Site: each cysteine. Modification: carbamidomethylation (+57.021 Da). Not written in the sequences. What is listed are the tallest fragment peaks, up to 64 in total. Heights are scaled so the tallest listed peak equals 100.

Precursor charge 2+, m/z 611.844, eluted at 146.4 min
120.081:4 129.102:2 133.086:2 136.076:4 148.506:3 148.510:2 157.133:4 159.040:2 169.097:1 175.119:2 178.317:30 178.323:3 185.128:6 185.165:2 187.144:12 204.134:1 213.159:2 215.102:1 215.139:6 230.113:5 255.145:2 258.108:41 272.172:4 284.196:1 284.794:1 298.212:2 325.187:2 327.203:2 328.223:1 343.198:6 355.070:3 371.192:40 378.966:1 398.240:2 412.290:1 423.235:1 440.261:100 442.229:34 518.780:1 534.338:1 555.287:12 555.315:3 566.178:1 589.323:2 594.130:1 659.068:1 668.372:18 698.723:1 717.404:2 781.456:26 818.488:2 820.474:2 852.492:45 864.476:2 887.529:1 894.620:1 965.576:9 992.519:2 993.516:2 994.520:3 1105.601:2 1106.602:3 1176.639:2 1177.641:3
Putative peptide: (+43.01)-DVIAILDPAPR
Posterior probability: 90%
Competing matches: none close
Molecular formula: C54H91N15O17
Explained intensity: 76%
Bond coverage: 9 of 10
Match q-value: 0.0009
Observed mass: 1221.673 Da
Residues the ladder does not order: P8-A9
Matched peaks: internal IA-CO 157.133; b(1) 159.040; internal PA 169.097; y(1) 175.119; internal IA 185.128; internal VI-CO 185.165; internal VI 213.159; a(2) 230.113; y(2)-NH3 255.145; b(2) 258.108; y(2) 272.172; internal VIA 284.196; internal IAI 298.212; a(3) 343.198; b(3) 371.192; y(4)-NH3 423.235; y(4) 440.261; b(4) 442.229; y(5) 555.287; b(5) 555.315; y(6) 668.372; y(7) 781.456; y(8) 852.492; y(9) 965.576

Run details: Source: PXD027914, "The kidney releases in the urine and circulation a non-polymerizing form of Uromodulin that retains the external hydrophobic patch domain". Experimental condition: organism: Homo sapiens; method: Orbitrap Fusion Lumos, trypsin digest, EThcD. enzyme=trypsin. Which fragmentation method? HCD.